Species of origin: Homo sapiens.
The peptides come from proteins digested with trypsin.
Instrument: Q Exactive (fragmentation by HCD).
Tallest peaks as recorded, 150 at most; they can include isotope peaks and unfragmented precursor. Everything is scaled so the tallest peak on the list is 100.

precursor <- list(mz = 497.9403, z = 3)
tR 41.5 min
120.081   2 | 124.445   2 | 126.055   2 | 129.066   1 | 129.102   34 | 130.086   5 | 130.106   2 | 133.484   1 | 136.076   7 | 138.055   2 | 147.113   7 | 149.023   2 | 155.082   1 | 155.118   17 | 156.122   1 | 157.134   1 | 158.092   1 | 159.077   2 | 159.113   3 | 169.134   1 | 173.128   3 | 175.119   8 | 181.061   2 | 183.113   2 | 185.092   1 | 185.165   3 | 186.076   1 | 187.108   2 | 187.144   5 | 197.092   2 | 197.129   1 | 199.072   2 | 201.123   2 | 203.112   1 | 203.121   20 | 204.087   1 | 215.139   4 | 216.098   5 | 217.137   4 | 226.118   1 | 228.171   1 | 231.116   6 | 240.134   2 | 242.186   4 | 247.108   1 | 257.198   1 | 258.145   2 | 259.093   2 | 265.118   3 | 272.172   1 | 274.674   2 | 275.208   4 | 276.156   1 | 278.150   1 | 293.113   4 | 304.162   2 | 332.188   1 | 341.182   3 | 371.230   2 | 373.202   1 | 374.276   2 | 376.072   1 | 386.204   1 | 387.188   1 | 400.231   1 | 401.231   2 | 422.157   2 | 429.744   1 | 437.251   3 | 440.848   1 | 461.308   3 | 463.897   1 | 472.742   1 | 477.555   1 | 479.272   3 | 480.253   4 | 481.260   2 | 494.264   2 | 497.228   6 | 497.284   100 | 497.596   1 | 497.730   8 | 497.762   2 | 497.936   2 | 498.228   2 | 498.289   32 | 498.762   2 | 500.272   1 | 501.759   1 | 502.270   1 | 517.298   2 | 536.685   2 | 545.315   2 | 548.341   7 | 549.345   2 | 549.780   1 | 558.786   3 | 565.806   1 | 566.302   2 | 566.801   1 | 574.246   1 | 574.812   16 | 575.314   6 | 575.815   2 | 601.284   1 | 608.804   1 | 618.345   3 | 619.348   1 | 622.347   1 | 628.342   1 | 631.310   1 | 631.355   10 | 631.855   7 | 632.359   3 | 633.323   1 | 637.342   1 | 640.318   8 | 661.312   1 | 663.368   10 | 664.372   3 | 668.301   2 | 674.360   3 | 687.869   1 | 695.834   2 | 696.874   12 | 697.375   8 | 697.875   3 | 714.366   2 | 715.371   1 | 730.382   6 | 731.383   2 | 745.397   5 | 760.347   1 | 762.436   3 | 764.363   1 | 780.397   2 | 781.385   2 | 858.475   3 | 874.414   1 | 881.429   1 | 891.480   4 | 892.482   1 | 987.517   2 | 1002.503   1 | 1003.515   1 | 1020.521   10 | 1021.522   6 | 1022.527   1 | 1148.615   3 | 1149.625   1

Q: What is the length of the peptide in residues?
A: Peptide length = 13 residues.

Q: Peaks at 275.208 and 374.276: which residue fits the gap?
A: The step is 99.068; valine (V) has residue mass 99.068 and matches it.

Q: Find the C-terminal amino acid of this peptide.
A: Lysine, i.e. K.

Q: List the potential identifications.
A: {"VMIKEEVDSSVKK": "99%"}

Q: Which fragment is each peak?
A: 129.102 y1-H2O; 203.121 a2; 574.812 y10++; 696.874 y12++; 1020.521 y9; 631.355 y11++; 663.368 y6; 697.375 y12++ isotope; 631.855 y11++ isotope; 147.113 y1; 548.341 y5; 730.382 b6; 231.116 b2; 575.314 y10++ isotope; 1021.522 y9 isotope; 130.086 y1-NH3; 275.208 y2; 891.480 y8; 697.875 y12++ 2nd isotope; 461.308 y4; 664.372 y6 isotope; 762.436 y7; 632.359 y11++ 2nd isotope; 1148.615 y10; 130.106 y1-H2O isotope; 274.674 y5++; 374.276 y3; 575.815 y10++ 2nd isotope; 371.230 internal-IKE; 549.345 y5 isotope; 566.302 y10-NH3++; 731.383 b6 isotope; 1002.503 y9-H2O; 565.806 y10-H2O++; 622.347 y11-H2O++; 1149.625 y10 isotope; 502.270 internal-MIKE; 687.869 y12-H2O++; 257.198 y2-H2O; 387.188 internal-KEE; 1022.527 y9 2nd isotope; 1003.515 y9-H2O isotope; 892.482 y8 isotope; 332.188 y6++; 472.742 b8++; 500.272 internal-IKEE; 501.759 y9-H2O++; 566.801 y10-NH3++ isotope

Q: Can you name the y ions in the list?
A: y1, y2, y3, y4, y5, y6, y7, y8, y9, y10, y11 and y12.

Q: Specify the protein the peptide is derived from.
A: SPATS2-like protein (SPATS2L, Q9NUQ6), residues 240 to 252.

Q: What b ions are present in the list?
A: b2, b6 and b8.

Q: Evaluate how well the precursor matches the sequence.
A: Theory gives m/z 497.9411; the error is then -1.6 ppm.